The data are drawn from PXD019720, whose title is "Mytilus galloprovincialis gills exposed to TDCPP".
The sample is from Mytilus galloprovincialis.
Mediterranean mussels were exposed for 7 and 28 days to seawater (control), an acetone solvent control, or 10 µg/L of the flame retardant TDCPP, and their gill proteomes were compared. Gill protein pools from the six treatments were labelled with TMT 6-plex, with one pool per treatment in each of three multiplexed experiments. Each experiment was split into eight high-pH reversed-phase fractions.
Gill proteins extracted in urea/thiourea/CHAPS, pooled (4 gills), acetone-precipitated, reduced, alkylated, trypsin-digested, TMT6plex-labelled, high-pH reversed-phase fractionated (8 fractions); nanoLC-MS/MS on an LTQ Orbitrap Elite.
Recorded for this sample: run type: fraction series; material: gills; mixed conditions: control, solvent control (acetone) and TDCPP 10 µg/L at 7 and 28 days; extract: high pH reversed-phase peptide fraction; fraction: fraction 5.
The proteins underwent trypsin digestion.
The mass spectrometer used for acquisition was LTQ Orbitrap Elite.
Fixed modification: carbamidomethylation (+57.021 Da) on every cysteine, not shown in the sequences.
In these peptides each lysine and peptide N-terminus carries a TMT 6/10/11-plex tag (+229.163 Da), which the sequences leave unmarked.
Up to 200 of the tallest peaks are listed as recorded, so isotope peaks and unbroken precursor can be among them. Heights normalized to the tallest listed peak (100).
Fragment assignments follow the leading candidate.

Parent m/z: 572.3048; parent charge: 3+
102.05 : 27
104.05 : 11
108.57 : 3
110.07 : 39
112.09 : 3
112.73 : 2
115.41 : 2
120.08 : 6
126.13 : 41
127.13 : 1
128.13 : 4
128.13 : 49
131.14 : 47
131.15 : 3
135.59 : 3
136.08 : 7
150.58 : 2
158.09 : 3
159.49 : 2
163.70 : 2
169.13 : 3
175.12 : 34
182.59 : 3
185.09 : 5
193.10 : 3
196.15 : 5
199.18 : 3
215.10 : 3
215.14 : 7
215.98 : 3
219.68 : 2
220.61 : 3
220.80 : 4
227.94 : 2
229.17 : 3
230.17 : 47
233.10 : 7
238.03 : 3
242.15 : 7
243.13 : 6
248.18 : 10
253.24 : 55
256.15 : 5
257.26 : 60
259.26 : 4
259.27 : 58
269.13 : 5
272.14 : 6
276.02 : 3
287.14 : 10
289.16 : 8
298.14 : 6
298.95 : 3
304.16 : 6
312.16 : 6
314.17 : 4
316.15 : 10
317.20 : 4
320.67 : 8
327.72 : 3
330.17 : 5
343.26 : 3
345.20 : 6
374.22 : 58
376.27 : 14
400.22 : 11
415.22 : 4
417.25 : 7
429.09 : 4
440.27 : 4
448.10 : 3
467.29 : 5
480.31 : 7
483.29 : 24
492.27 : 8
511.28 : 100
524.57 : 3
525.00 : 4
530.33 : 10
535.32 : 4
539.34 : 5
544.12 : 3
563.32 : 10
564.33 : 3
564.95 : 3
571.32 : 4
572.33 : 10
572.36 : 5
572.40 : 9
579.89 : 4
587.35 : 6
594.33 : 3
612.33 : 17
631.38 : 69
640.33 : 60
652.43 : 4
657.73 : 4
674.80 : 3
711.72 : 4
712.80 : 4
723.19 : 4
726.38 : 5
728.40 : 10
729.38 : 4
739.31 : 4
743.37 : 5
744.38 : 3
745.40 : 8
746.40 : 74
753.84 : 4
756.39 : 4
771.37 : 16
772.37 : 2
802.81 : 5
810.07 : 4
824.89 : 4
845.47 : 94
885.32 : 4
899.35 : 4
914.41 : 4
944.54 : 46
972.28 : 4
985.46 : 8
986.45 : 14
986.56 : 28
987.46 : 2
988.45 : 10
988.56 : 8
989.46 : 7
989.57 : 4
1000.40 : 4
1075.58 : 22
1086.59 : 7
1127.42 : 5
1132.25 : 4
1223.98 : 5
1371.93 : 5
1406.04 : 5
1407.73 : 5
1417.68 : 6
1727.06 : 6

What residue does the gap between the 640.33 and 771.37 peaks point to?
The spacing comes out at 131.04. That corresponds to methionine (M), residue mass 131.04.

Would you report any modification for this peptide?
No, none to report.

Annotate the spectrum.
y1+ at 175.12; y2+ at 304.16; y3+ at 417.25; y4+ at 530.33; y5+ at 631.38; y6+ at 746.40; y7+ at 845.47; y8+ at 944.54; y9+ at 1075.58; b1+ at 317.20; b2+ at 374.22; b3+ at 511.28; b3++ at 256.15; b4+ at 640.33; b4++ at 320.67; b5+ at 771.37; y1-NH3+ at 158.09; y2-NH3+ at 287.14; y3-NH3+ at 400.22; y6-H2O+ at 728.40; y6-NH3+ at 729.38; a3+ at 483.29; a4+ at 612.33; a5+ at 743.37; int VD at 215.10; int TL at 215.14; int LE at 243.13; int VDT-H2O at 298.14; int DTL-H2O at 312.16; int VVD at 314.17; int VDT at 316.15; int DTL at 330.17; int VVDT at 415.22; Imm-E at 102.05; Imm-M at 104.05; Imm-H at 110.07; Imm-R-NH3 at 112.09; intact tag at 230.17; tag reporter at 126.13; tag reporter at 127.13; tag reporter at 128.13; tag reporter at 128.13; tag reporter at 131.14; tag reporter at 131.15; a5+ isotope at 744.38; b5+ isotope at 772.37

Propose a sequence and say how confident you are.
1) SGHEMVVDTLLER: 99%